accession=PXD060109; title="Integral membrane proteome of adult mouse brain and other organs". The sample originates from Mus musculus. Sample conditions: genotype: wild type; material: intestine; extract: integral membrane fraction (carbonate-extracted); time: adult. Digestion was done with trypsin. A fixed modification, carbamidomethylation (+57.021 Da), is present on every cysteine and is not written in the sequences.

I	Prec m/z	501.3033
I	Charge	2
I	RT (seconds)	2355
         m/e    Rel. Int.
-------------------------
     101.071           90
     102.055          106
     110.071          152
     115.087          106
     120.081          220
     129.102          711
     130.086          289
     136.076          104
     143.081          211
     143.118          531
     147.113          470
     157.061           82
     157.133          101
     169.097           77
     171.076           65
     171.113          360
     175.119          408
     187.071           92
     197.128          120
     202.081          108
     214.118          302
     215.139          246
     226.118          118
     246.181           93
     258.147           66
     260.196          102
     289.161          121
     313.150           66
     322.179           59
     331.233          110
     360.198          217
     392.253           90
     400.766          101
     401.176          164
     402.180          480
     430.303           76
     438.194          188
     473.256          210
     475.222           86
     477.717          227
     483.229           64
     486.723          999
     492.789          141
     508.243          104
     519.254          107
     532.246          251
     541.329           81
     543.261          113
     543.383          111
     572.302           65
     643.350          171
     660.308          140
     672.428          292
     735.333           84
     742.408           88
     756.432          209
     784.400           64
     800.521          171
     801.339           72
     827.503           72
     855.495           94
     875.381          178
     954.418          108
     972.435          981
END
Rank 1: SNKEIVAIK
Confidence: 0.99
Modified residues: none; Chemical formula: C44H80N12O14; Cleavages seen: 7 of 8; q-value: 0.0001; Source protein: Annexin A13 (Anxa13, Q99JG3); Location: 118-126; Stretches of unproven order: S1-N2
Annotation: y1 at 147.113; y2 at 260.196; y3 at 331.233; y4 at 430.303; y5 at 543.383; y6 at 672.428; y7 at 800.521; y7++ at 400.766; b2 at 202.081; b5 at 572.302; b7 at 742.408; b8 at 855.495; y1-H2O at 129.102; y1-NH3 at 130.086; y7-NH3++ at 392.253; b3-NH3 at 313.150; parent-NH3++ at 492.789; imm(E) at 102.055